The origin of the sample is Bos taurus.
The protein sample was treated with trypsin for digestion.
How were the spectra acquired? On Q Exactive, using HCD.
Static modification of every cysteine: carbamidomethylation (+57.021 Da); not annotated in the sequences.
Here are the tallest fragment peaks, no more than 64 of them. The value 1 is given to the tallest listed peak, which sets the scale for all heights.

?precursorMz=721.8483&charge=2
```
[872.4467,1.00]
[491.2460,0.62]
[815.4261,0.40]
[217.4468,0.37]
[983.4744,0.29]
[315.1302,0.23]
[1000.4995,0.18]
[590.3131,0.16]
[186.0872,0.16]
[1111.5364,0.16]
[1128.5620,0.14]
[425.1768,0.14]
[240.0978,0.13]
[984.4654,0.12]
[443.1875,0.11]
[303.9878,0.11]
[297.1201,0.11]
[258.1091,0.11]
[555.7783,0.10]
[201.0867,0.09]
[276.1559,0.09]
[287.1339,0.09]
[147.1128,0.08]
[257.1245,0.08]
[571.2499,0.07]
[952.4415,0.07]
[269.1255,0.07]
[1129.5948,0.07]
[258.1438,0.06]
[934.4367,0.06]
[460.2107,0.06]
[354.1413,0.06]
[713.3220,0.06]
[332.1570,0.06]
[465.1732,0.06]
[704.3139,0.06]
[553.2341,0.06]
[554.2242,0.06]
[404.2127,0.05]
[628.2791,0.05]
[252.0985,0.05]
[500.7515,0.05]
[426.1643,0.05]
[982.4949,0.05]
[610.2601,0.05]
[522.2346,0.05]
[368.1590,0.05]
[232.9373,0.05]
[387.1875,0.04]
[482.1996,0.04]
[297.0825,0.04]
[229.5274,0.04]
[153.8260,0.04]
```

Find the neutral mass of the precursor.
From (m/z − 1.00728) × 2 we get 1441.682 Da.

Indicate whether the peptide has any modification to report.
No, none to report.

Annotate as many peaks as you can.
[(147.1128, "y1"), (186.0872, "b3"), (201.0867, "int AE"), (240.0978, "int EQ-18"), (257.1245, "int QQ"), (258.1091, "int EQ"), (258.1438, "y2-18"), (276.1559, "y2"), (287.1339, "a4"), (297.1201, "b4-18"), (315.1302, "b4"), (387.1875, "y3-17"), (404.2127, "y3"), (425.1768, "b5-18"), (426.1643, "b5-17"), (443.1875, "b5"), (491.2460, "y4"), (500.7515, "y9^2"), (553.2341, "b6-18"), (554.2242, "b6-17"), (555.7783, "y10-18^2"), (571.2499, "b6"), (590.3131, "y5"), (610.2601, "b7-18"), (815.4261, "y7"), (872.4467, "y8"), (934.4367, "b10-18"), (952.4415, "b10"), (982.4949, "y9-18"), (983.4744, "y9-17"), (1000.4995, "y9"), (1111.5364, "y10-17"), (1128.5620, "y10")]

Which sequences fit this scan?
{"GGAEQQGPQVSQEK": "99%"}